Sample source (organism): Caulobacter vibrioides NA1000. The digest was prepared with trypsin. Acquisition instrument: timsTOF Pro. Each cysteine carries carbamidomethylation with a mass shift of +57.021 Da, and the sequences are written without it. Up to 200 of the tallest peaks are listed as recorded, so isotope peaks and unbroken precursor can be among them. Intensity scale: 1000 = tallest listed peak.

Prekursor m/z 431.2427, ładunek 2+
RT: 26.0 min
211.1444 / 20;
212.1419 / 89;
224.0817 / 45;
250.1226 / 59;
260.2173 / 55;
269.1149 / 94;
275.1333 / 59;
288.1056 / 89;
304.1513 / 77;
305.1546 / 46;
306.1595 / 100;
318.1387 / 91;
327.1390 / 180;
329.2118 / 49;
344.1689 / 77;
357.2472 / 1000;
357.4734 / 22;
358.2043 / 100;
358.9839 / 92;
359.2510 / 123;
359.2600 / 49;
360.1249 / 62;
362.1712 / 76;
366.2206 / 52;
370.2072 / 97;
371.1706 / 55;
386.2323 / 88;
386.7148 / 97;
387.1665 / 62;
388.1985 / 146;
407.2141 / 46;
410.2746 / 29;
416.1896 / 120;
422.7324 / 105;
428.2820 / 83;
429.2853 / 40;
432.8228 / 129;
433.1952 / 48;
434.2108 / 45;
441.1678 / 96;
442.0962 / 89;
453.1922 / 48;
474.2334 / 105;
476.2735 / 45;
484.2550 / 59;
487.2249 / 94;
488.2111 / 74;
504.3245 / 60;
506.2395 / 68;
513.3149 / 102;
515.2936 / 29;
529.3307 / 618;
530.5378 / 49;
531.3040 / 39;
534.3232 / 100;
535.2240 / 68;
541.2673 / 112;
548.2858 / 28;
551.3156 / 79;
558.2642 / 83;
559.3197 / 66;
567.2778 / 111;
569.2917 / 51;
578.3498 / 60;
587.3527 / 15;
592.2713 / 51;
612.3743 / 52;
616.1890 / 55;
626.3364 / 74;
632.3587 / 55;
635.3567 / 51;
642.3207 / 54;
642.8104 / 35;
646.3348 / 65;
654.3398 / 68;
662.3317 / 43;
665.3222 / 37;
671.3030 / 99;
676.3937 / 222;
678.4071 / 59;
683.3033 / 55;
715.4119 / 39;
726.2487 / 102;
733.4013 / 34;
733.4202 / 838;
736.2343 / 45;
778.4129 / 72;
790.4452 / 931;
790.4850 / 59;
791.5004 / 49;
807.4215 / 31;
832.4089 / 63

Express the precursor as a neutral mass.
The neutral mass is 860.471 Da, from (m/z − 1.00728) × 2.

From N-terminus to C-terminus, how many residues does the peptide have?
Its length is 9 residues.

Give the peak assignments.
| m/z | ion |
|---|---|
| 211.1444 | internal PL |
| 357.2472 | y3 |
| 358.2043 | y7-H2O 2+ |
| 386.7148 | y8-H2O 2+ |
| 410.2746 | y4-H2O |
| 416.1896 | b5-H2O |
| 422.7324 | precursor-NH3 2+ |
| 428.2820 | y4 |
| 429.2853 | y4 isotope |
| 434.2108 | b5 |
| 487.2249 | b6-H2O |
| 529.3307 | y5 |
| 676.3937 | y6 |
| 715.4119 | y7-H2O |
| 733.4202 | y7 |
| 790.4452 | y8 |

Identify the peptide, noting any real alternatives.
AGGFTAPLK, 0.99

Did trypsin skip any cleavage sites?
The peptide contains none.

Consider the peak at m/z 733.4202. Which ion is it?
You are looking at y7 at m/z 733.4202, which corresponds to the last 7 residues (GFTAPLK), charge 1+.

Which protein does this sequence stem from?
AmpG protein (CCNA_00136, A0A0H3C4J9), residues 490 to 498.

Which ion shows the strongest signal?
The ion observed at m/z 357.2472 is y3. It represents the last 3 residues (PLK), charge 1+.